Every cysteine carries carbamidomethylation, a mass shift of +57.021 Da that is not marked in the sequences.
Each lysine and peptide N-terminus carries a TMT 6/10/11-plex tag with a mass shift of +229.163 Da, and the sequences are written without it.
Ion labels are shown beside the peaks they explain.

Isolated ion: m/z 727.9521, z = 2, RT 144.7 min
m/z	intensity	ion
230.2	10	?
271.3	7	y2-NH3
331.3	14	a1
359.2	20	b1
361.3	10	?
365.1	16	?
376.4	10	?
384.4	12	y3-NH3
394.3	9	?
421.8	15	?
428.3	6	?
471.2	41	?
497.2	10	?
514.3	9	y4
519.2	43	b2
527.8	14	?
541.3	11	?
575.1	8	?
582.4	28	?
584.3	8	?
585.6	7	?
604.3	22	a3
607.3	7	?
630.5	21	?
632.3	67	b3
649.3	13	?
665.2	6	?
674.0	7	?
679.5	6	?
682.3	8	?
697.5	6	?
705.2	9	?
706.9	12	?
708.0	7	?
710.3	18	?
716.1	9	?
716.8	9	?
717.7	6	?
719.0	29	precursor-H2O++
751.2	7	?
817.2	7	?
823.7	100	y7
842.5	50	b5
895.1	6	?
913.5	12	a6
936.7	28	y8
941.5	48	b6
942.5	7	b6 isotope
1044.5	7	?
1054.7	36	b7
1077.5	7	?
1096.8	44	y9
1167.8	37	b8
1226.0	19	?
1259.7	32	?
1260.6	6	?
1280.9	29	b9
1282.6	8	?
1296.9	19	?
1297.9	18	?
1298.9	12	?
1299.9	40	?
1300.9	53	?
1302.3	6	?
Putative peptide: ECLPLVLLIR, 0.99
Modifications: only the fixed ones
Molecular formula: C64[13C]4H120N15[15N]O16S
Calculated mass: 1453.8893 Da
Error: +0.2 ppm
Matched intensity: 51%
Source protein: 40S ribosomal protein S4 (PAPYR_1724, A0ABQ8UVP0)
Location: 40-49
Residues whose order the peaks leave open: P4-L5

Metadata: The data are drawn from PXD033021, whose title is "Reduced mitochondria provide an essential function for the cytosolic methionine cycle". Species sampled: Paratrimastix pyriformis. The sample: material: cells; tmt channels: differential centrifugation subcellular fractions (LOPIT). Peptides were generated by digestion with trypsin. Fragmentation was carried out by CID, with Orbitrap Fusion as the instrument. Fragment tolerance: 0.5 m/z.